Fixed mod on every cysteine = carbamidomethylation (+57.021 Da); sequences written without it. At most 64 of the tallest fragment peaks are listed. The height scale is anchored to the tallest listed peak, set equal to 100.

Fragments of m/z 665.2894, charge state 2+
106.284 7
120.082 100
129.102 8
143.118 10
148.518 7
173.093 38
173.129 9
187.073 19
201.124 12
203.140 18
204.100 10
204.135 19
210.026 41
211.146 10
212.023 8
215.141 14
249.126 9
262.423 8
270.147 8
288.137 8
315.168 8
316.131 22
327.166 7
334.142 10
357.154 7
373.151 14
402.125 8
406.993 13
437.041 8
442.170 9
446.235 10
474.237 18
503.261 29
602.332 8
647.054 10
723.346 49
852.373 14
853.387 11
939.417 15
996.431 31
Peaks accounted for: 204.135: y_2 +GK, 446.235: y_4 +NQ, 503.261: y_5 +G, 723.346: y_7 +GY, 852.373: y_8 +E, 939.417: y_9 +S, 996.431: y_10 +G, 187.073: b_2 +EG, 334.142: b_3 +F, 129.102: y_1-H2O, 315.168: y_3-NH3, 316.131: b_3-H2O, 373.151: b_4-H2O, 357.154: GNQG internal, 120.082: imm(F)
Best match: EGFGSEGYGNQGK - confident, 99%
Modified residues: none | Elemental formula: C56H80N16O22 | Calculated monoisotopic mass: 1328.5633 Da | Error: +0.7 ppm | Explained intensity: 54% | Cleavages seen: 8 of 12 | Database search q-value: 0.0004 | Taxon: Marchantia polymorpha | Neutral mass: 1328.564 Da | Order taken from the database: E1-G2, G7-Y8, N10-Q11, G12-K13

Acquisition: The sample material stems from Marchantia polymorpha. Protein cleavage by trypsin. The spectra come from Q Exactive, and fragmentation was by HCD.